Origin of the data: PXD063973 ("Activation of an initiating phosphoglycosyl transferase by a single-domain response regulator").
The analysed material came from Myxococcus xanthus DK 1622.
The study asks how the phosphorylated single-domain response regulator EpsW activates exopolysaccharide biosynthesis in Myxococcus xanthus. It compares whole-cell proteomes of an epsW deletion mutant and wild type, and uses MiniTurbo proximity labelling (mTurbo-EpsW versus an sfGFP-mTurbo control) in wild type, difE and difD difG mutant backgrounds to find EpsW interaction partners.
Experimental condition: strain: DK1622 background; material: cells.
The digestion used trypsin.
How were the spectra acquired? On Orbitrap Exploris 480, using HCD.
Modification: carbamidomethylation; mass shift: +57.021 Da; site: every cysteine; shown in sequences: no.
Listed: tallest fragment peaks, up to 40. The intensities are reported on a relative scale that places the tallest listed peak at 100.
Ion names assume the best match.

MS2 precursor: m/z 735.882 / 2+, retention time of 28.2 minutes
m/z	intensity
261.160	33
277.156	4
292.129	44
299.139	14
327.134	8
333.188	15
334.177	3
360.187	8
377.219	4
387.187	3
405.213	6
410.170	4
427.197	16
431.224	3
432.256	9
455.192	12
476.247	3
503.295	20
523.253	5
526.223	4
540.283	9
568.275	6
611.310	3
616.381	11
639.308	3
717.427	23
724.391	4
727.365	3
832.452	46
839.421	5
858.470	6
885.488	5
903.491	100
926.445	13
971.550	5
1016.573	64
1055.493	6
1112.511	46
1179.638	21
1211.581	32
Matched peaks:
m/z 333.188: y3
m/z 432.256: y4
m/z 503.295: y5
m/z 616.381: y6
m/z 717.427: y7
m/z 832.452: y8
m/z 903.491: y9
m/z 1016.573: y10
m/z 1179.638: y11
m/z 292.129: b3
m/z 455.192: b4
m/z 568.275: b5
m/z 639.308: b6
m/z 885.488: y9-H2O
m/z 427.197: a4
m/z 540.283: a5
m/z 727.365: prec-NH3^2
m/z 277.156: int. YL
m/z 299.139: int. YY-CO
m/z 327.134: int. YY
Proposed sequence: GAYYLADTLAVSAR
Match probability: 99%
Formula: C66H103N17O21
Intensity explained: 69%
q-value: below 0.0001
From protein: Outer membrane beta-barrel domain-containing protein (MXAN_2539, Q1D9B5)
Location: 120-133
Observed mass: 1469.749 Da